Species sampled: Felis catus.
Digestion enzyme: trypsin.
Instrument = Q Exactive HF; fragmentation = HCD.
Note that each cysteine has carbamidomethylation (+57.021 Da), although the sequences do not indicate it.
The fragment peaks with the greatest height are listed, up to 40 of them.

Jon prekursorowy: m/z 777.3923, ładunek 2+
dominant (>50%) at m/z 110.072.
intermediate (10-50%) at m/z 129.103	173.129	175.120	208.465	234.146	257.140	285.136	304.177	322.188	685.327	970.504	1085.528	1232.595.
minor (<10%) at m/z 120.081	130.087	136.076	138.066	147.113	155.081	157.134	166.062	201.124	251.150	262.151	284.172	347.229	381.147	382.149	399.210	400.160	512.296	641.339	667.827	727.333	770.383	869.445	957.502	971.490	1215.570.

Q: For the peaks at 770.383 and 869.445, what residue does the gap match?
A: Delta = 99.062; match: valine (V) (residue mass 99.068).

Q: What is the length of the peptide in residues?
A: The peptide is 13 residues long.

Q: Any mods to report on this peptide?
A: No modifications to list.

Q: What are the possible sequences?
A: ALHFDTVEEIHSR
Assignment confidence: high

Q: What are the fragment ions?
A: 110.072 -> H immonium, 120.081 -> F immonium, 157.134 -> a2, 173.129 -> int(TV-CO), 175.120 -> y1, 201.124 -> int(TV), 251.150 -> int(LH), 257.140 -> int(HF-CO), 262.151 -> y2, 285.136 -> int(HF), 304.177 -> b3-H2O, 322.188 -> b3, 399.210 -> y3, 400.160 -> int(HFD), 512.296 -> y4, 641.339 -> y5, 685.327 -> b6, 770.383 -> y6, 869.445 -> y7, 970.504 -> y8, 1085.528 -> y9, 1215.570 -> y10-NH3, 1232.595 -> y10

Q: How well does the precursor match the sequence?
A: The calculated value is m/z 777.3890, and the resulting error is +4.3 ppm.